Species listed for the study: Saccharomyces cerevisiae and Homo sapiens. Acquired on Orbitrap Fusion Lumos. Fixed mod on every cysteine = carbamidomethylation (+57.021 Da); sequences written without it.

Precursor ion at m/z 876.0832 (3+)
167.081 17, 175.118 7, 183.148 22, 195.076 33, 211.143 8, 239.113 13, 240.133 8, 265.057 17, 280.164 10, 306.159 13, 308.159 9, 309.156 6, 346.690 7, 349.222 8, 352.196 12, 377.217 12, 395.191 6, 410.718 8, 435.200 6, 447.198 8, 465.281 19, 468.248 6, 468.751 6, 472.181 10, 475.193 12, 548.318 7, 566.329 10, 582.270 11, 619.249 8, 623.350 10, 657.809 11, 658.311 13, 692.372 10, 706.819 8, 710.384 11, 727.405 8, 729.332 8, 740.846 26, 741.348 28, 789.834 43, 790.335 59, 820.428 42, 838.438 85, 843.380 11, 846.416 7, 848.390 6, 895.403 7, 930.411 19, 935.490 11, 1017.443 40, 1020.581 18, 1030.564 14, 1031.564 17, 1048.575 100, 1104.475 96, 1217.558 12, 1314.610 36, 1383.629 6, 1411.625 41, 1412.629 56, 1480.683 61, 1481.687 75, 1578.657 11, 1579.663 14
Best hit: HTIITGSQPLPS[+79.9663]PISSSNFFEMR, probability 99%
Mods: phosphorylation on S12
Theoretical neutral mass: 2625.2298 Da
Explained intensity: 80%
Measured neutral mass: 2625.228 Da
Residues whose order the peaks leave open: H1-T2, P11-S12
Marked peaks:
1048.575  b10
1104.475  y9
838.438  b8
1481.687  y13-H3PO4 isotope
1480.683  y13-H3PO4
790.335  y13++ isotope
789.834  y13++
820.428  b8-H2O
1017.443  y8
1314.610  y11
741.348  y13-H3PO4++ isotope
740.846  y13-H3PO4++
183.148  internal PL-CO
465.281  b4
930.411  y7
1020.581  a10
265.057  internal PS[+79.9663]
1031.564  b10-H2O isotope
1579.663  y13 isotope
1030.564  b10-H2O
239.113  b2
306.159  y2
658.311  y11++ isotope
352.196  b3
475.193  internal PLPS[+79.9663]
1217.558  y10
1578.657  y13
657.809  y11++
710.384  b7
582.270  y4
935.490  b9
843.380  y6
692.372  b7-H2O
623.350  b6
566.329  b5
729.332  y5
410.718  b8-H2O++
211.143  internal PL
175.118  y1
346.690  b7-H2O++
548.318  b5-H2O
468.751  b9++ isotope
435.200  y3
468.248  b9++
1383.629  y12-H3PO4